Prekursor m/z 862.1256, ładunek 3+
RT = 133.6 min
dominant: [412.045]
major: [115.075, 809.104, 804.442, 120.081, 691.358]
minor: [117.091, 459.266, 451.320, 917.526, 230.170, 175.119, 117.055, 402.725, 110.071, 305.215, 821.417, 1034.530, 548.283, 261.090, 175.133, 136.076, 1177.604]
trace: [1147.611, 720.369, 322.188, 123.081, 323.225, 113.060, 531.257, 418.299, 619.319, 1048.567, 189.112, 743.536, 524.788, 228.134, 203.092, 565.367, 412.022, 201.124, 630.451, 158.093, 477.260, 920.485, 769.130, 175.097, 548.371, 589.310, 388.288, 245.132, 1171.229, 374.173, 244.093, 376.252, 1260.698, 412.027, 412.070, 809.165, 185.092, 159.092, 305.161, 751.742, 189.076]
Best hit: [TMTpro]-GDVDILMEFLLNVTTAPEFR - firm
Mods: a TMTpro tag on the N-terminus | Bonds covered: 16 of 19 | Source protein: Cytochrome b-c1 complex subunit 2, mitochondrial (UQCRC2, P22695)
Ions assigned:
b(5): 804.442
immonium F: 120.081
b(4): 691.358
b(6): 917.526
y(1): 175.119
cleaved tag: 305.215
y(7): 821.417
y(9): 1034.530
y(4): 548.283
b(8): 1177.604
y(10): 1147.611
y(6): 720.369
y(2): 322.188
y(4)-NH3: 531.257
y(5): 619.319
b(7): 1048.567
y(1)-NH3: 158.093
b(2): 477.260
y(8): 920.485
int(LME): 374.173
y(11): 1260.698
y(2)-NH3: 305.161

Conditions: The biological source of the sample is Homo sapiens. Protease used: trypsin. Spectra from Orbitrap Exploris 480, fragmentation method HCD.